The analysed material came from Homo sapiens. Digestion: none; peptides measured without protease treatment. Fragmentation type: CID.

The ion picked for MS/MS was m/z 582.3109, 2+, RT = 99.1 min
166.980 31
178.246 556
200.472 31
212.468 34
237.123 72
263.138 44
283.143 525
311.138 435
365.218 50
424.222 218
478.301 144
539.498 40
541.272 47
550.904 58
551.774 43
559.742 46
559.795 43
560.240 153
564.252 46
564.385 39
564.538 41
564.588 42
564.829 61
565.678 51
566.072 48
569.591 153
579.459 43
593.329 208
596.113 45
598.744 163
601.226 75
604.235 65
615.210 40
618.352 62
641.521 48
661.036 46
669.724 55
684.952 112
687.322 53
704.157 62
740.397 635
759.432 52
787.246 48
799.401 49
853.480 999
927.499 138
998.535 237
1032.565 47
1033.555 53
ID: FYLFDLKAF
Reliability: 99%
PTMs: none
Theoretical neutral mass: 1162.6063 Da
Error: +0.8 ppm
Intensity explained: 58%
Source protein: Pre-mRNA-processing-splicing factor 8 (PRPF8, Q6P2Q9)
Location: 255-263
Order taken from the database: F1-Y2
What each peak is: y2 (237.12); a2 (283.14); b2 (311.14); y3 (365.22); b3 (424.22); y4 (478.30); y5 (593.33); y6 (740.40); b6 (799.40); y7 (853.48); b7 (927.50); b8 (998.54)